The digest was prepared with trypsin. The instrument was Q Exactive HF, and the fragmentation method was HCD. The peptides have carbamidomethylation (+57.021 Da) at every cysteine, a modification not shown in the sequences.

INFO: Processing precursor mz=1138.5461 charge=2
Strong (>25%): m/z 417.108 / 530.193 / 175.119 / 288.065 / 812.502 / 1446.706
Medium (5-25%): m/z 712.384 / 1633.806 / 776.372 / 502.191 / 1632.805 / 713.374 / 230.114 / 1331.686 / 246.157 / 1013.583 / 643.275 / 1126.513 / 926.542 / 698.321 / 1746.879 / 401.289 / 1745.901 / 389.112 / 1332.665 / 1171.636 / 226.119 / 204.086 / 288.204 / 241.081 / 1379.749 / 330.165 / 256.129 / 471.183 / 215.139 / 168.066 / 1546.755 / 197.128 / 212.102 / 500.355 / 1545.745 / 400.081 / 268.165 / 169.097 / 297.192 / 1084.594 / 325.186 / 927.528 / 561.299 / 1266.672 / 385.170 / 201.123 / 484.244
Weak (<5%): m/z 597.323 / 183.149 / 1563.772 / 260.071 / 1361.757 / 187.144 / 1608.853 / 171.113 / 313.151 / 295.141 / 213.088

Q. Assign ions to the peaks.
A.
175.119 → y1
288.204 → y2
401.289 → y3
500.355 → y4
812.502 → y7
926.542 → y8
1013.583 → y9
1171.636 → y11
1331.686 → y12
1446.706 → y13
1632.805 → y15
1745.901 → y16
295.141 → internal PSQ-H2O
313.151 → internal PSQ
1633.806 → y15 isotope

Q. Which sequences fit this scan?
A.
1. CQEILSVDCSASNPSQVLLR [0.99]